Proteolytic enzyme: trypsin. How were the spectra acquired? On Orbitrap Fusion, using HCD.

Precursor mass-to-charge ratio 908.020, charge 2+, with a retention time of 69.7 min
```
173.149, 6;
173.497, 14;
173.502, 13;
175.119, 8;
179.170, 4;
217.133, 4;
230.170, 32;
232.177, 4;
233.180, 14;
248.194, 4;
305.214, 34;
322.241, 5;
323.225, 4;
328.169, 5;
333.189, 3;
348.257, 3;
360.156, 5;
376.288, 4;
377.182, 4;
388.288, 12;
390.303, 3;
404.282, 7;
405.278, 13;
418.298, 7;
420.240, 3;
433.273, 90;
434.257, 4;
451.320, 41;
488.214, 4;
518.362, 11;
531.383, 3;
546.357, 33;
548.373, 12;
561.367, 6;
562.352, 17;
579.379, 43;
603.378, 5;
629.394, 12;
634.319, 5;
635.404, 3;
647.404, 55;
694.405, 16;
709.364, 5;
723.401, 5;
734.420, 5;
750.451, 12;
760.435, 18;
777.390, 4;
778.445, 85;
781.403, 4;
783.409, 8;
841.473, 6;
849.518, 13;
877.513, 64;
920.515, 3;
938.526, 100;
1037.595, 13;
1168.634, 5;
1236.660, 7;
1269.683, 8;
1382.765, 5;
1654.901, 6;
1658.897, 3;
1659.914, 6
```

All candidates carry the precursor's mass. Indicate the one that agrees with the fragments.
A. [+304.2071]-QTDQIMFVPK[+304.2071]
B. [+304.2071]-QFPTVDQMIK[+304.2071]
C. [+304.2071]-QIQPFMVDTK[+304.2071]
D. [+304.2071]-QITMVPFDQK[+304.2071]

Option D. b and y ions matched: 4 for A, 7 for B, 5 for C and 15 for D.

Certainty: 0.99
Interpreted peaks: 451.320 is y1, 579.379 is y2, 694.405 is y3, 841.473 is y4, 938.526 is y5, 1037.595 is y6, 1168.634 is y7, 1269.683 is y8, 1382.765 is y9, 433.273 is b1, 546.357 is b2, 647.404 is b3, 778.445 is b4, 877.513 is b5, 1236.660 is b8, 561.367 is y2-H2O, 562.352 is y2-NH3, 920.515 is y5-H2O, 629.394 is b3-H2O, 760.435 is b4-H2O, 405.278 is a1, 518.362 is a2, 750.451 is a4, 849.518 is a5, 328.169 is internal-MVP, 360.156 is internal-PFD, 488.214 is internal-PFDQ, 305.214 is whole tag